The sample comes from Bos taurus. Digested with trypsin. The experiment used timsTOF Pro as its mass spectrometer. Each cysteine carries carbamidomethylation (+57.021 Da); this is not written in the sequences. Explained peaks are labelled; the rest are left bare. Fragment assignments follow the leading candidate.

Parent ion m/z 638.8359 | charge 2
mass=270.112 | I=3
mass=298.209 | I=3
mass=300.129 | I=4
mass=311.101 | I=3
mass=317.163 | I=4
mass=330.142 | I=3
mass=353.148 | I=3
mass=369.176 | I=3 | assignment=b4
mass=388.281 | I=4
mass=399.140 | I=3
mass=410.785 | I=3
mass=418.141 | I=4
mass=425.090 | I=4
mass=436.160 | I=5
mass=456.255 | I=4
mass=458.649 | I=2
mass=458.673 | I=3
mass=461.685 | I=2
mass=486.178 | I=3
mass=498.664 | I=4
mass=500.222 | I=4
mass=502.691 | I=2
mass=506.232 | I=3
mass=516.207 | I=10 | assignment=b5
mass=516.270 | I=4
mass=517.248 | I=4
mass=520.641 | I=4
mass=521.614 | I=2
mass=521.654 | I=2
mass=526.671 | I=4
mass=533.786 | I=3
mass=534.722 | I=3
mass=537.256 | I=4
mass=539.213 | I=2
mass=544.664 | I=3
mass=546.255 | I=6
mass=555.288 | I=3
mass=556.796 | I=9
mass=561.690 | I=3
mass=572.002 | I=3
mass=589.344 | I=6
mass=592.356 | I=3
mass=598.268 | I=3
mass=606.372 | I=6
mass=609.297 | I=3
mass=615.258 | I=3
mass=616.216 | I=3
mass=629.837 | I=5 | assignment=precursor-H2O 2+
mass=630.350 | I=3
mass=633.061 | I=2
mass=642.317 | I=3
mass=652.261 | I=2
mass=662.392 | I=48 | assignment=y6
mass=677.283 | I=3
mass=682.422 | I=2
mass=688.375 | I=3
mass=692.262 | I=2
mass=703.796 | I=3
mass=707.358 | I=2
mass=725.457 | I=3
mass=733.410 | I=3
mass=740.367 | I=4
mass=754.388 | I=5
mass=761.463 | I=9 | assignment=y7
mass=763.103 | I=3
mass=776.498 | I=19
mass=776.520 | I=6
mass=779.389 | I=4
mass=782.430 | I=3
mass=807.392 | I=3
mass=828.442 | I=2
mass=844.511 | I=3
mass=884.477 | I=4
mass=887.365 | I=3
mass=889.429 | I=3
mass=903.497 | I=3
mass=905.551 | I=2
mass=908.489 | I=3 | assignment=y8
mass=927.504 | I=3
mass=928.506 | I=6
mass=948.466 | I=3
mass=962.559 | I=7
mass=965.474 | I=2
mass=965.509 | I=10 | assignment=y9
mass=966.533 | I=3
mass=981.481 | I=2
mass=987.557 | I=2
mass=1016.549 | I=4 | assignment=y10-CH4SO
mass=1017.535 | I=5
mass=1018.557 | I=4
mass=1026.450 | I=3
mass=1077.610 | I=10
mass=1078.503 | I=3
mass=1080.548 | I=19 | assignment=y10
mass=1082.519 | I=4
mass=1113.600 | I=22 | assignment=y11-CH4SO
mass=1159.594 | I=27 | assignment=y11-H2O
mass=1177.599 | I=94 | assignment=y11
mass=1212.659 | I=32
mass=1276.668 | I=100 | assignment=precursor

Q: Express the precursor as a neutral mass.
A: 1275.657 Da [(m/z − 1.00728) × 2].

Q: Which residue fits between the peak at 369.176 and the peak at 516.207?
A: The residue mass of methionine (M) with oxidation is 147.035, which matches the gap of 147.031.

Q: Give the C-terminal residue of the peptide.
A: Residue: arginine (R).

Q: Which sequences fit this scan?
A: VPDGM[Oxidation]VGFIIGR
Est. probability: 99%
Runners-up: none found

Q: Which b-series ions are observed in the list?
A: b4 and b5.

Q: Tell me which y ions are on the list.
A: y6, y7, y8, y9, y10 and y11.

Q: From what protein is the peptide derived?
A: Far upstream element binding protein 1 (FUBP1, A0AAF6DMH3), residues 127 to 138.